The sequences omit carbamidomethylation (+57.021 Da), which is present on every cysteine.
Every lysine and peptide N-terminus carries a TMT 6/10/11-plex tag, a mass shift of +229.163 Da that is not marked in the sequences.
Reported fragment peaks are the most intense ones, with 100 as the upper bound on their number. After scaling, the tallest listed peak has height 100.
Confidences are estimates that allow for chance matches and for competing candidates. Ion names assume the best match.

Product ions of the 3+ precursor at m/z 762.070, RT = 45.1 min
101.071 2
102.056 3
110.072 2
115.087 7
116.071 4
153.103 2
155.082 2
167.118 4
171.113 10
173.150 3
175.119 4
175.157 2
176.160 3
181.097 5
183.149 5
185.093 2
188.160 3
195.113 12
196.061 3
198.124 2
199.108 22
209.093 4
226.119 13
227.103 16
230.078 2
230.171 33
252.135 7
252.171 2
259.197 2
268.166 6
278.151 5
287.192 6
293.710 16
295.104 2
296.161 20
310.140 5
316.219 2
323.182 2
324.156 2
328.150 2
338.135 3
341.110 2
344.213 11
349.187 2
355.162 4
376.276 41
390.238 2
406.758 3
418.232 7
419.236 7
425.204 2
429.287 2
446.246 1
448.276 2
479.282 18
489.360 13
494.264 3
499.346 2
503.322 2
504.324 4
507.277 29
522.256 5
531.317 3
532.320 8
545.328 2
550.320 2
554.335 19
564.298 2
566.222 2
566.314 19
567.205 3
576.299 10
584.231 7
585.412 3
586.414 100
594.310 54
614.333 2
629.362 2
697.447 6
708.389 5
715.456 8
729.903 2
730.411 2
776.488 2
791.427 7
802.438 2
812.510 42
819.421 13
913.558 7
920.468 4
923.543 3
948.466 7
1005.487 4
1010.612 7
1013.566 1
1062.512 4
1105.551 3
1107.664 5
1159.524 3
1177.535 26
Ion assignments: 376.276 -> y1, 489.360 -> y2, 586.414 -> y3, 293.710 -> y3^2, 715.456 -> y4, 812.510 -> y5, 406.758 -> y5^2, 913.558 -> y6, 1010.612 -> y7, 1107.664 -> y8, 554.335 -> y8^2, 287.192 -> b1, 344.213 -> b2, 507.277 -> b3, 594.310 -> b4, 819.421 -> b6, 948.466 -> b7, 1005.487 -> b8, 1062.512 -> b9, 1177.535 -> b10, 697.447 -> y4-H2O, 448.276 -> y6-H2O^2, 545.328 -> y8-H2O^2, 576.299 -> b4-H2O, 1159.524 -> b10-H2O, 259.197 -> a1, 316.219 -> a2, 479.282 -> a3, 566.314 -> a4, 791.427 -> a6, 920.468 -> a7, 167.118 -> internal PP-CO, 171.113 -> internal PT-CO, 181.097 -> internal PT-H2O, 185.093 -> internal SP, 195.113 -> internal PP, 198.124 -> internal PQ-CO, 199.108 -> internal PT, 209.093 -> internal PE-H2O, 226.119 -> internal PQ, 227.103 -> internal PE, 230.078 -> internal GGD, 278.151 -> internal PPT-H2O, 296.161 -> internal PPT, 310.140 -> internal DPP, 324.156 -> internal PEP, 328.150 -> internal TPE, 355.162 -> internal PQE, 425.204 -> internal PTPE, 522.256 -> internal PPTPE, 584.231 -> internal PQEGGD, 101.071 -> Q immonium, 102.056 -> E immonium, 230.171 -> intact tag
Best hit: GGYSPQEGGDPPTPEPLK
ID confidence: 0.99
Mods: only the fixed ones; Calculated monoisotopic mass: 2283.1789 Da; Intensity explained: 83%; Bond coverage: 16 of 17; Protein: Caveolae-associated protein 4 (Cavin4, A2AMM0); Residues: 322-339; Species: Mus musculus; Order not fixed by the main ion series: P5-Q6

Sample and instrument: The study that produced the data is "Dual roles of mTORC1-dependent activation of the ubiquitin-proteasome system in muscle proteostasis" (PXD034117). The sample under study is from Mus musculus. The sample: material: skeletal muscle. The enzyme used for digestion was trypsin. Recorded on Q Exactive HF.